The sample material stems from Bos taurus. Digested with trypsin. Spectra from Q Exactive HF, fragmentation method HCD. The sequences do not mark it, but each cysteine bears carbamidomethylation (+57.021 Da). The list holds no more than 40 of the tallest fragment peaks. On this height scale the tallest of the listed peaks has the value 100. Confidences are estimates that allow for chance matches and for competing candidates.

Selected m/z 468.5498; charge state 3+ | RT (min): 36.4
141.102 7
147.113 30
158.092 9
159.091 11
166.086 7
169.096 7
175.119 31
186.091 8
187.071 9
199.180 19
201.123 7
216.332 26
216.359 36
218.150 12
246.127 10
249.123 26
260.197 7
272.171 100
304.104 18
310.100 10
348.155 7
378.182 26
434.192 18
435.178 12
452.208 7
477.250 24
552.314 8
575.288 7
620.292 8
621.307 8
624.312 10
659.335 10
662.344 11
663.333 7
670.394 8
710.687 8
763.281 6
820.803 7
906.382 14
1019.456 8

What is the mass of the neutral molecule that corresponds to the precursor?
The m/z less the proton mass (1.00728), all multiplied by 3, is 1402.628 Da.

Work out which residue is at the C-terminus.
Residue: lysine (K).

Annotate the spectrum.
{"147.113": "y1 +K", "218.150": "y2 +A", "378.182": "y3 +C", "477.250": "y4 +V", "624.312": "y5 +F", "452.208": "b3 +QWH", "620.292": "b5 +PA", "201.123": "y2-17", "434.192": "b3-18", "435.178": "b3-17", "159.091": "Imm-W"}

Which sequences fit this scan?
  QWHPACFVCAK, 99%

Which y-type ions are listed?
y1, y2, y3, y4 and y5.

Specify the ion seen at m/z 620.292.
mz=620.292; ion=b5; description=the first 5 residues (QWHPA), charge 1+

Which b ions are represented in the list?
b3 and b5.

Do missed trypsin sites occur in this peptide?
There are none.